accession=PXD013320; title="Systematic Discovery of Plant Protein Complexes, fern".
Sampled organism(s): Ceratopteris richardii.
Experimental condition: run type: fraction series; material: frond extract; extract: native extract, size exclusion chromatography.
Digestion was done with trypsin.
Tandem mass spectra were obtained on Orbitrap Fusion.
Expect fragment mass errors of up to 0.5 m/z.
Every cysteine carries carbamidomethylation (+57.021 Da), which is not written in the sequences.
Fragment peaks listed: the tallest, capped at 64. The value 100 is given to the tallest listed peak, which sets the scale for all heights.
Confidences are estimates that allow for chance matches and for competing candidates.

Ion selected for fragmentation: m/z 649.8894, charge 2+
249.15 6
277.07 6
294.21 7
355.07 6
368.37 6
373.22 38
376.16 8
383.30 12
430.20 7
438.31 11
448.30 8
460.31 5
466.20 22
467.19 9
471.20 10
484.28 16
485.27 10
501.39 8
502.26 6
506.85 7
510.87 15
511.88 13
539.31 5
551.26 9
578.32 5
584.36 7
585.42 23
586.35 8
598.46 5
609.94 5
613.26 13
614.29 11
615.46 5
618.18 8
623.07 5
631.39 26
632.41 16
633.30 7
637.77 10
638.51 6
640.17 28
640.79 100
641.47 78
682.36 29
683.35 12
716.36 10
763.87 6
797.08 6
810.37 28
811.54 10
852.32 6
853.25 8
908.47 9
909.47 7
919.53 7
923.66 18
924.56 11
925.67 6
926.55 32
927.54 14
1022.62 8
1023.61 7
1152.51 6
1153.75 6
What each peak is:
m/z 373.22: y(3) +PEK
m/z 585.42: y(5) +VI
m/z 682.36: y(6) +P
m/z 810.37: y(7) +K
m/z 923.66: y(8) +I
m/z 1022.62: y(9) +V
m/z 277.07: b(2) +EF
m/z 376.16: b(3) +V
m/z 926.55: b(8)
m/z 471.20: b(4)-H2O
m/z 908.47: b(8)-H2O
m/z 249.15: a(2)
m/z 640.79: p-H2O++
m/z 586.35: y(5) 13C
m/z 683.35: y(6) 13C
m/z 811.54: y(7) 13C
m/z 924.56: y(8) 13C
m/z 927.54: b(8) 13C
Possible identities: {"EFVIKPVIPEK": "secure"}
Modified residues: none
Explained intensity: 43%
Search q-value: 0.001
Precursor neutral mass: 1297.764 Da
Order not fixed by the main ion series: E1-F2, V7-I8, P9-K11